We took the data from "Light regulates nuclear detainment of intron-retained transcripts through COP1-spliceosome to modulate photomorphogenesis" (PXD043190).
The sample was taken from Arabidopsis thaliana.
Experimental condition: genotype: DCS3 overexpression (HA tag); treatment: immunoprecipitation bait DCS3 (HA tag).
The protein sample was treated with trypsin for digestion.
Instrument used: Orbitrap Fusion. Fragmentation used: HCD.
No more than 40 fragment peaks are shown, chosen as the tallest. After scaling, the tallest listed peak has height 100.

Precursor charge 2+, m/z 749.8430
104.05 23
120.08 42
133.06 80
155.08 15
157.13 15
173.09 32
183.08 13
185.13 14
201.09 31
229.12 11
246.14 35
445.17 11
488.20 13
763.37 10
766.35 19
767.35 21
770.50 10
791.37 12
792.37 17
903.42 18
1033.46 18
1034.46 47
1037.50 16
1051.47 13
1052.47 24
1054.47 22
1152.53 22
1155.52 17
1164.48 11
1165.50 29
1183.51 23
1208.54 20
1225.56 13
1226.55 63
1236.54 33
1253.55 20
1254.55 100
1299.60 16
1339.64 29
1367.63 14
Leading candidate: EAFDFRPGMMAIN (confidence 90%)
Modifications: none | Backbone bonds with an ion: 5 of 12 | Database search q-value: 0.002 | From protein: S-adenosylmethionine synthase 3 (METK3, Q9SJL8) | Location: 339-351 | Taxon: Arabidopsis thaliana | Neutral mass: 1497.671 Da | Termini: one end was not made by the enzyme
Annotation: 104.05 is imm(M), 120.08 is imm(F), 133.06 is y(1), 155.08 is int PG, 157.13 is int AI-CO, 173.09 is a(2), 183.08 is b(2)-H2O, 185.13 is int AI, 201.09 is b(2), 229.12 is y(2)-NH3, 246.14 is y(2), 445.17 is b(4)-H2O, 488.20 is int PGMMA, 766.35 is b(6), 1033.46 is b(9)-H2O, 1051.47 is b(9), 1164.48 is b(10)-H2O, 1253.55 is b(11)